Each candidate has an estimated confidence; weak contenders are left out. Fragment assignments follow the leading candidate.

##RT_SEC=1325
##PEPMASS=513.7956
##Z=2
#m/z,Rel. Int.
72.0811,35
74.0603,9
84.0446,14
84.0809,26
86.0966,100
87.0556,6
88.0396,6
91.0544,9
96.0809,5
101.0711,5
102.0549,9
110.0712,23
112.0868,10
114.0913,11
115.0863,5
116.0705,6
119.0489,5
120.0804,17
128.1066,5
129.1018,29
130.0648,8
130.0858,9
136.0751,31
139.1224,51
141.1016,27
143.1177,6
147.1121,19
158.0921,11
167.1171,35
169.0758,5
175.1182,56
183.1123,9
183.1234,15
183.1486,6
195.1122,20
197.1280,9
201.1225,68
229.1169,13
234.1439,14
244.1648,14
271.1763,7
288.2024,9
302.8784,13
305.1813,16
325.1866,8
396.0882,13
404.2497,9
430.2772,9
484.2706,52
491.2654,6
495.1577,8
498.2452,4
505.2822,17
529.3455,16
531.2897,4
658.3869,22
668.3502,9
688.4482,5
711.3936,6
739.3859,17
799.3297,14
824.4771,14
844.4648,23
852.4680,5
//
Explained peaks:
imm V	72.0811
imm E-H2O	84.0446
imm L/I	86.0966
imm E	102.0549
imm R-NH3	112.0868
y1-NH3	158.0921
y1	175.1182
b1	183.1234
y2-NH3	271.1763
y2	288.2024
y4	430.2772
b3	498.2452
precursor-NH3++	505.2822
y5	529.3455
y6	658.3869
b5	668.3502
a6	711.3936
b6	739.3859
a7	824.4771
y7	844.4648
b7	852.4680
Possible peptides:
  (+26)-RWEVAALR: fairly confident, 85%
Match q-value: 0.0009 | From protein: Cytochrome b-c1 complex subunit 2, mitochondrial (Uqcrc2, Q9DB77) | Residues: 148-155 | Observed mass: 1025.577 Da

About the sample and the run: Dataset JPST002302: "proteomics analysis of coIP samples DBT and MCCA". Material from Mus musculus was analysed. Recorded for this sample: genotype: wild type; treatment: anti-MCCA antibody pull-down. The peptides result from digestion with trypsin. Mass spectrometer Q Exactive, fragmentation HCD.